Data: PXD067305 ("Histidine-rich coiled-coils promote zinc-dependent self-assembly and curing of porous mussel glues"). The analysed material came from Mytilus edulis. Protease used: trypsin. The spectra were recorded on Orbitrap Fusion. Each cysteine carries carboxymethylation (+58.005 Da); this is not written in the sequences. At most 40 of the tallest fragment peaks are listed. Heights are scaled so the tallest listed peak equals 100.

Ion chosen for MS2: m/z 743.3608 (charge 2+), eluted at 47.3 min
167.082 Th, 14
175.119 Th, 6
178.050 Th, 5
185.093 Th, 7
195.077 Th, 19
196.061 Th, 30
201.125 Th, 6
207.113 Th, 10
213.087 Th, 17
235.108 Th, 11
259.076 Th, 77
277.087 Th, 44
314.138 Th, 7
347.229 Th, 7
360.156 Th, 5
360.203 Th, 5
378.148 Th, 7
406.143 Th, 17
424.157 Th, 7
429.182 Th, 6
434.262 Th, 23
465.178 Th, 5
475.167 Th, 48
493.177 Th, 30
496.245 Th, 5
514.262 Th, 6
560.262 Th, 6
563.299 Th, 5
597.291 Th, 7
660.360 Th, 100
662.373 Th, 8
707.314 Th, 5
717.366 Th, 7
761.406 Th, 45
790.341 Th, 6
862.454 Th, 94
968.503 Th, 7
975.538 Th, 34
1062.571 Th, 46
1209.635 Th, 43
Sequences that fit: {"EM(+15.99)FSLTTPESSLK": "99%"}
Molecular formula: C64H104N14O24S; Calculated monoisotopic mass: 1484.7069 Da; Explained intensity: 76%; From protein: SHSP domain-containing protein (MEDL_53683, A0A8S3UD50); Position in protein: 62-74; Residues whose order the peaks leave open: E1-M2, S11-K13
Annotation:
201.13 SL internal
207.11 FS-CO internal
213.09 b2-CH4SO
235.11 FS internal
259.08 b2-H2O
277.09 b2
314.14 PES internal
347.23 y3
360.16 b3-CH4SO
406.14 b3-H2O
424.16 b3
434.26 y4
493.18 b4-H2O
563.30 y5
660.36 y6
707.31 b6-H2O
761.41 y7
862.45 y8
975.54 y9
1062.57 y10
1209.64 y11